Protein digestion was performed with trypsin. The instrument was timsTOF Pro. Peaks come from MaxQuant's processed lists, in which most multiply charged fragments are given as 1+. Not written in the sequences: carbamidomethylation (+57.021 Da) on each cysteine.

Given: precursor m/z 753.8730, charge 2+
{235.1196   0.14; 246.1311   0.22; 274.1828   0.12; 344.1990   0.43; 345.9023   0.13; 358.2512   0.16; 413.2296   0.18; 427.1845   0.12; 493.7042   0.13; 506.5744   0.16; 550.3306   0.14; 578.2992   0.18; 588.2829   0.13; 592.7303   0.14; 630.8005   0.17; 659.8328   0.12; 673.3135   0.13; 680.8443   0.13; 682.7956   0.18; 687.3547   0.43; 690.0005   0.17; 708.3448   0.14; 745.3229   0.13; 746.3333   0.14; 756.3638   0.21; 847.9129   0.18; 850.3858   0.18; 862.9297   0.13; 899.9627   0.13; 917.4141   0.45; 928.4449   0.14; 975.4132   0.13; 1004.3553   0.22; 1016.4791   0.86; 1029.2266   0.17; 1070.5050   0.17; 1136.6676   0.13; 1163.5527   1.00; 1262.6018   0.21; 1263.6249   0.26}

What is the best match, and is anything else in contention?
* MIVFVDDVNMPAR (confidence 99%)

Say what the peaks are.
b3 at 344.1990, y5 at 588.2829, y6 at 687.3547, y8 at 917.4141, y9 at 1016.4791, y10 at 1163.5527, y11 at 1262.6018

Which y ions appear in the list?
y5, y6, y8, y9, y10 and y11.

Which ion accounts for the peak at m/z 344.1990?
That's b3 at m/z 344.1990, in other words the first 3 residues (MIV), charge 1+.

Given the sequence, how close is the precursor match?
Referenced to the computed m/z of 753.8758, the error is -3.7 ppm.

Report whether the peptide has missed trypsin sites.
No, none.